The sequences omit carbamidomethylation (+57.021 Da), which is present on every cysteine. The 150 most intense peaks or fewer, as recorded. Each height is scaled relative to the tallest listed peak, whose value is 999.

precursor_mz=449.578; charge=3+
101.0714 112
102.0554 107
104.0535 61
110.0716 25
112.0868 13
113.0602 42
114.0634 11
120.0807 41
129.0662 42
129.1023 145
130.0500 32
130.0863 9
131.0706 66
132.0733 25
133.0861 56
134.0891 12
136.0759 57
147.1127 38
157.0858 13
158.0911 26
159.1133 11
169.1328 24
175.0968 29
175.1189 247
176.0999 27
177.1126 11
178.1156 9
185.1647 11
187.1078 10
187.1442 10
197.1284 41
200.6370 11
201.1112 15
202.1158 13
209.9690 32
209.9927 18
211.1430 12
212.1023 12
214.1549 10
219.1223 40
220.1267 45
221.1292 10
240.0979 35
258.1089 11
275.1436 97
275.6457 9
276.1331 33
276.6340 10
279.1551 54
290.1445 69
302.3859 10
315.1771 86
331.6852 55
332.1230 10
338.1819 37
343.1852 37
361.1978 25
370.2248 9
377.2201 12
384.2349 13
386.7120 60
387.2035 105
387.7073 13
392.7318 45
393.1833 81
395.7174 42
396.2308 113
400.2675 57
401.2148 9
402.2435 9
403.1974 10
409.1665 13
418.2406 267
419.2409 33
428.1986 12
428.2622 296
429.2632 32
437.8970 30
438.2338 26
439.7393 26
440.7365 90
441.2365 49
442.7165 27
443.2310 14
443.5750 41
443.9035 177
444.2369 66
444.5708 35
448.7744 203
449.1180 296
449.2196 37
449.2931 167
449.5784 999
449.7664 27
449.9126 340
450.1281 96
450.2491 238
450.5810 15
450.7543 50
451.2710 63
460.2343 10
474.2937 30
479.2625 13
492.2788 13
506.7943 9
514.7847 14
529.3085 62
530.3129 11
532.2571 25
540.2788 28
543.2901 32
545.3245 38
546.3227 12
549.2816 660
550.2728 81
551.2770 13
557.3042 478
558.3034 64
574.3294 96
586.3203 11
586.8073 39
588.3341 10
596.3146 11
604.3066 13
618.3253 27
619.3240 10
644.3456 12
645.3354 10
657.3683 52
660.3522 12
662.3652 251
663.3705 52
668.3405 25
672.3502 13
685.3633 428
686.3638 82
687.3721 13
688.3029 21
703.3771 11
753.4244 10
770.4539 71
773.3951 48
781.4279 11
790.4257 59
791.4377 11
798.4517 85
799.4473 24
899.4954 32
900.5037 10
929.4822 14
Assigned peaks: 175.1189 is y1 +R; 290.1445 is y2 +D; 418.2406 is y3 +K; 549.2816 is y4 +M; 275.1436 is y4^2; 662.3652 is y5 +I; 331.6852 is y5^2; 790.4257 is y6 +Q; 395.7174 is y6^2; 460.2343 is y7^2 +E; 315.1771 is b3 +RGT; 158.0911 is b3^2; 428.2622 is b4 +L; 557.3042 is b5 +E; 279.1551 is b5^2; 685.3633 is b6 +Q; 343.1852 is b6^2; 798.4517 is b7 +I; 929.4822 is b8 +M; 586.8073 is b10^2 +KD; 401.2148 is y3-NH3; 201.1112 is y3-NH3^2; 532.2571 is y4-NH3; 644.3456 is y5-H2O; 645.3354 is y5-NH3; 773.3951 is y6-NH3; 386.7120 is y6-H2O^2; 387.2035 is y6-NH3^2; 540.2788 is b5-NH3; 668.3405 is b6-NH3; 781.4279 is b7-NH3; 400.2675 is a4; 529.3085 is a5; 657.3683 is a6; 770.4539 is a7; 443.5750 is parent-H2O^3; 443.9035 is parent-NH3^3; 449.5784 is parent^3; 240.0979 is internal EQ-H2O; 258.1089 is internal EQ; 101.0714 is imm(Q); 102.0554 is imm(E); 104.0535 is imm(M); 112.0868 is imm(R-NH3); 275.6457 is y4^2 isotope; 387.7073 is y6-NH3^2 isotope; 419.2409 is y3 isotope; 429.2632 is b4 isotope; 444.2369 is parent-NH3^3 isotope; 444.5708 is parent-NH3^3 2nd isotope; 449.9126 is parent^3 isotope; 450.2491 is parent^3 2nd isotope; 450.5810 is parent^3 3rd isotope; 530.3129 is a5 isotope; 558.3034 is b5 isotope; 663.3705 is y5 isotope; 686.3638 is b6 isotope; 687.3721 is b6 2nd isotope
Possible peptides: {"RGTLEQIMKDR": 0.99}
Mods: none
Theoretical neutral mass: 1345.7136 Da
Matched intensity: 67%
Neutral mass: 1345.712 Da
Residues the ladder does not order: R1-T3

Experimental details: The sample analysed here came from Homo sapiens. Sample conditions: material: cultured breast cancer cells. Protease for the digest: trypsin. The spectra were recorded with HCD fragmentation.